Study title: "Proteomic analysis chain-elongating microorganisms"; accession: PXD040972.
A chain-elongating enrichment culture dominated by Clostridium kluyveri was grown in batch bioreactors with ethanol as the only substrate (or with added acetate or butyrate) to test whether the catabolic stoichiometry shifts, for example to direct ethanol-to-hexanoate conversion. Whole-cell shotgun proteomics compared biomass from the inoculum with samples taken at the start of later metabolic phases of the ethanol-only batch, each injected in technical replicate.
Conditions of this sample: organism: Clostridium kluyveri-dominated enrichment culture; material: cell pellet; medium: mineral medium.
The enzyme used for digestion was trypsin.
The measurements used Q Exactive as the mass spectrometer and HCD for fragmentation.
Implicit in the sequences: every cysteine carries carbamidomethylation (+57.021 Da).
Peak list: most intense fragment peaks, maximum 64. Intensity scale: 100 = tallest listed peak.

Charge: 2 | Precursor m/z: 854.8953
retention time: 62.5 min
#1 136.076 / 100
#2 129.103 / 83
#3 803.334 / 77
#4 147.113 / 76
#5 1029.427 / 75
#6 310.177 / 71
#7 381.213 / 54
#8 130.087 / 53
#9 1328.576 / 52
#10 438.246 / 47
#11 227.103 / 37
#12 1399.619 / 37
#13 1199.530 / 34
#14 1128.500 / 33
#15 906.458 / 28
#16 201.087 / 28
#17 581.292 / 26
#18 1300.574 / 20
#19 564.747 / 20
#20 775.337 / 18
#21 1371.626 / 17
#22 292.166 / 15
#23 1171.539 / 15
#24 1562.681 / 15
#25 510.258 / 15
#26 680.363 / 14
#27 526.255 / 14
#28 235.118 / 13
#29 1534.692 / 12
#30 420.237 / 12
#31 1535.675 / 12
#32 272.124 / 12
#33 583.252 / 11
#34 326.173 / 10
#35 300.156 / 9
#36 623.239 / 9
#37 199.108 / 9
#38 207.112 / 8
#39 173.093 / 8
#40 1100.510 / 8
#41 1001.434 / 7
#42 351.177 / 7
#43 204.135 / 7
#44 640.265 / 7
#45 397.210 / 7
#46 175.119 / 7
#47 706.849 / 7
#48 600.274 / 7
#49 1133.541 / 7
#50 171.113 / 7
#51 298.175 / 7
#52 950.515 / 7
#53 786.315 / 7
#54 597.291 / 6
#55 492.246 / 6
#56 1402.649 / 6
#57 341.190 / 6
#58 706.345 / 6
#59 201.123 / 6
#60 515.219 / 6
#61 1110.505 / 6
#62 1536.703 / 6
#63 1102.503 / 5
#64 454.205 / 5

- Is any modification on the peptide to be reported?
  Yep: cyclisation to pyroglutamate on the N-terminus.

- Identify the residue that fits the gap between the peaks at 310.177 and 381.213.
  Spacing 71.036 -> alanine (A), residue mass 71.037.

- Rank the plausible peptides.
  (pyro)-QADREGYPEVAEAYK
How sure: 99%

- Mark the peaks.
  m/z 136.076: imm. Y
m/z 129.103: y1-H2O+
m/z 803.334: b7+
m/z 147.113: y1+
m/z 1029.427: b9+
m/z 310.177: y2+
m/z 381.213: y3+
m/z 130.087: y1-NH3+
m/z 1328.576: b12+
m/z 227.103: int. PE
m/z 1399.619: b13+
m/z 1199.530: b11+
m/z 1128.500: b10+
m/z 906.458: y8+
m/z 201.087: int. AE
m/z 581.292: y5+
m/z 1300.574: a12+
m/z 564.747: b10++
m/z 775.337: a7+
m/z 1371.626: a13+
m/z 292.166: y2-H2O+
m/z 1171.539: a11+
m/z 1562.681: b14+
m/z 510.258: y4+
m/z 680.363: y6+
m/z 526.255: y9-H2O++
m/z 1534.692: a14+
m/z 272.124: int. AEA
m/z 583.252: b5+
m/z 326.173: int. PEV
m/z 300.156: int. EVA
m/z 623.239: b6-NH3+
m/z 199.108: int. PE-CO
m/z 173.093: int. AE-CO
m/z 1001.434: a9+
m/z 640.265: b6+
m/z 397.210: int. PEVA
m/z 706.849: y12++ 13C
m/z 600.274: b11++
m/z 171.113: int. VA
m/z 786.315: b7-NH3+
m/z 597.291: int. PEVAEA
m/z 492.246: y4-H2O+
m/z 706.345: y12++
m/z 515.219: b9++
m/z 454.205: b4+

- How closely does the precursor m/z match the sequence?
  Calculated m/z: 854.8943; error: +1.2 ppm.

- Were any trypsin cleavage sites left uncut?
  The number of missed sites is 1: after R4.